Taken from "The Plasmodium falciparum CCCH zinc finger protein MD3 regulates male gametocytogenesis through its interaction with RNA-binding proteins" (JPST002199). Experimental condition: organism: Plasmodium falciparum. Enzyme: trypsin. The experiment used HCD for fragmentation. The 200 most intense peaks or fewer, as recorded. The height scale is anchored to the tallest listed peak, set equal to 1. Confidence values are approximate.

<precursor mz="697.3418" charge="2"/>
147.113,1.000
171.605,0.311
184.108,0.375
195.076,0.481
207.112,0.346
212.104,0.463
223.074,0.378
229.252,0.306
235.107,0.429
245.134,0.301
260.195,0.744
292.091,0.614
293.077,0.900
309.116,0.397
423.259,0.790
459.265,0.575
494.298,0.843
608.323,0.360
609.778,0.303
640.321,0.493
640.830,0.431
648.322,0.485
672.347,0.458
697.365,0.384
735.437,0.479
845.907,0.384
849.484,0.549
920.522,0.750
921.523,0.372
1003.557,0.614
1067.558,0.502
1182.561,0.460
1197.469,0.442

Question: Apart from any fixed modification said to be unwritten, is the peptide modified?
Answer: Yes, it is modified: oxidation on M4.

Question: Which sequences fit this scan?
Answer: NPDM[Oxidation]ANIQAYLK
How sure: 99%

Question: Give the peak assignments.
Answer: 147.11 is y1; 184.11 is a2; 195.08 is b2-NH3; 207.11 is internal AY-CO; 212.10 is b2; 235.11 is internal AY; 260.20 is y2; 309.12 is b3-H2O; 423.26 is y3; 494.30 is y4; 608.32 is y11-CH4SO(2+); 640.32 is y11(2+); 735.44 is y6; 849.48 is y7; 920.52 is y8; 921.52 is y8+i; 1003.56 is y9-CH4SO; 1067.56 is y9

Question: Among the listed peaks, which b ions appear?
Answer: b2.

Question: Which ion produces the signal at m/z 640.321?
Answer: m/z 640.321 is due to y11(2+), that is, the last 11 residues (PDMANIQAYLK), charge 2+.